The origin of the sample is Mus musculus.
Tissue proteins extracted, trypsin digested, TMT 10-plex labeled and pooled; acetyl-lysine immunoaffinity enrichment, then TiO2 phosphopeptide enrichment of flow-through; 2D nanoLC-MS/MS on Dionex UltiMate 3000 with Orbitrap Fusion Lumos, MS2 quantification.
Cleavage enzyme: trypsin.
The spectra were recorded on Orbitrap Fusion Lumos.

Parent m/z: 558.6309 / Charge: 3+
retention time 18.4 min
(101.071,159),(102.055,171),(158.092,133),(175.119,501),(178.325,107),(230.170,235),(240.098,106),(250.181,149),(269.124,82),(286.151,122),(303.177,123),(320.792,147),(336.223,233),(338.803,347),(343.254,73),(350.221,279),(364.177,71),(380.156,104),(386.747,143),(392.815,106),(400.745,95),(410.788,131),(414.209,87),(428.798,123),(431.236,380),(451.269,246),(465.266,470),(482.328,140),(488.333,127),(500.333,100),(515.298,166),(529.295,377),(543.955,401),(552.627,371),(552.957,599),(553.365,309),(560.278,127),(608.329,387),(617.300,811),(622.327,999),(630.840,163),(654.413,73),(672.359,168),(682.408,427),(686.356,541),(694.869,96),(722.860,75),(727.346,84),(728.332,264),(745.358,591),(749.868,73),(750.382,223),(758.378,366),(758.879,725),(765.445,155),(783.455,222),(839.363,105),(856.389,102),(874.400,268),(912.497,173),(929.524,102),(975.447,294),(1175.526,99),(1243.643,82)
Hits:
* [TMT6plex]-LRAETEQGEQQR: 99%
Chemical formula: C65[13C]4H117N22[15N]O25
Monoisotopic mass: 1672.8696 Da
Precursor mass error: +0.8 ppm
Bonds covered: 10 of 11
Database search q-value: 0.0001
Protein: Plectin (Plec, Q9QXS1)
Species: Mus musculus
Peak labels: 101.071: immonium Q, 102.055: immonium E, 158.092: y1-NH3, 175.119: y1, 230.170: cleaved tag, 250.181: b2^2, 286.151: y2-NH3, 303.177: y2, 343.254: b1, 350.221: b4^2, 364.177: y6-H2O^2, 400.745: b5^2, 414.209: y3-NH3, 431.236: y3, 465.266: b6^2, 482.328: b2-NH3, 529.295: b7^2, 552.627: p-H2O^3, 552.957: p-NH3^3, 553.365: b3-NH3, 560.278: y4, 617.300: y5, 622.327: b9^2, 682.408: b4-NH3, 686.356: b10^2, 727.346: y6-H2O, 728.332: y6-NH3, 745.358: y6, 750.382: b11^2, 783.455: b5-NH3, 856.389: y7-H2O, 874.400: y7, 912.497: b6-NH3, 929.524: b6, 975.447: y8, 1175.526: y10, 1243.643: b9